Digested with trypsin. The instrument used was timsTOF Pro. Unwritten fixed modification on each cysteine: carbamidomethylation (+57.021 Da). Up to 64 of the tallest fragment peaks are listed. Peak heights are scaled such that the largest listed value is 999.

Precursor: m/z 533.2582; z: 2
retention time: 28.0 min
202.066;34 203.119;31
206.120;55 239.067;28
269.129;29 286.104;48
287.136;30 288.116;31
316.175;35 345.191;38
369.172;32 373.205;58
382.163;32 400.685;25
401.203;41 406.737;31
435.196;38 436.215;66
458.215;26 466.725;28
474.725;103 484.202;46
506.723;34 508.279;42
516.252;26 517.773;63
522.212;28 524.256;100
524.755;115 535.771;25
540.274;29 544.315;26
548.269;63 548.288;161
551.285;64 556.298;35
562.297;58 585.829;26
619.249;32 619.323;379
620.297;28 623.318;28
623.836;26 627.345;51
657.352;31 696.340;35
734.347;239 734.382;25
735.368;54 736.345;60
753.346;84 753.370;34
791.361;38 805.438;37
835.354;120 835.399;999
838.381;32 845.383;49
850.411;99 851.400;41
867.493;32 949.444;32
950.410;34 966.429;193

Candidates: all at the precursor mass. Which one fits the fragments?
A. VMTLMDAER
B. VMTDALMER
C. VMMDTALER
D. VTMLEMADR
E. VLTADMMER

B fits best.

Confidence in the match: 99%
Annotation: [(203.12, "a2"), (287.14, "y2-NH3"), (288.12, "internal TDA"), (401.20, "internal TDAL"), (435.20, "y3"), (474.73, "y8-H2O++"), (524.26, "precursor-H2O++"), (524.76, "precursor-H2O++ M+1"), (548.29, "y4"), (619.32, "y5"), (734.35, "y6"), (835.40, "y7"), (966.43, "y8")]